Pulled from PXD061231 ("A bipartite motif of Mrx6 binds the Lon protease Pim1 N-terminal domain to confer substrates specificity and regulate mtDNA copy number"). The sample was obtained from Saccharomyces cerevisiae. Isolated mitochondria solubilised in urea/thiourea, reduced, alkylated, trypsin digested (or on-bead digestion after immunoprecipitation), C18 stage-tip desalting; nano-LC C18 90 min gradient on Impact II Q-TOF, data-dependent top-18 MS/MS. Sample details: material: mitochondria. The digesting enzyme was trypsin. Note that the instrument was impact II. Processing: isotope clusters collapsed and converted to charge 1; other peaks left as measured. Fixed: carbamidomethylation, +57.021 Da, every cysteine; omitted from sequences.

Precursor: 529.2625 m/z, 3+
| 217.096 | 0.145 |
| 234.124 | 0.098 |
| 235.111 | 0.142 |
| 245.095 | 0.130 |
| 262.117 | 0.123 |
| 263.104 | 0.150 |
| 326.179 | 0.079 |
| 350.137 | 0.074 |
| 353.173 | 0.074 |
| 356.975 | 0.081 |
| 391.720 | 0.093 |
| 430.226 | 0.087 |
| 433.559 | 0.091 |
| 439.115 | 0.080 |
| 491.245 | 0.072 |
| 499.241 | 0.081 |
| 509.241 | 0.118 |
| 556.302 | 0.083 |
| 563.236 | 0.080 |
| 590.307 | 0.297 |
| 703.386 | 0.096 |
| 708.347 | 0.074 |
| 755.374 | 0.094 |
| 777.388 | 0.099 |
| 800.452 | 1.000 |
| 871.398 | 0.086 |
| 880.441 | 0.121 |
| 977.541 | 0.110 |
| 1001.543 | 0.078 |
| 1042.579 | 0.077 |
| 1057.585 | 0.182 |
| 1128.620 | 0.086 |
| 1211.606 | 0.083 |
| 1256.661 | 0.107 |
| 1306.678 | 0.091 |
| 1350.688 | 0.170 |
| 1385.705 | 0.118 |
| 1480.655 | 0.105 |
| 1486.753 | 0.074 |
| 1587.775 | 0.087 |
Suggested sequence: IGASTGYTSGELNSTK 60% or anything else 40%
Precursor neutral mass: 1584.766 Da
Peaks accounted for: [(430.23, "b5"), (708.35, "y14^2")]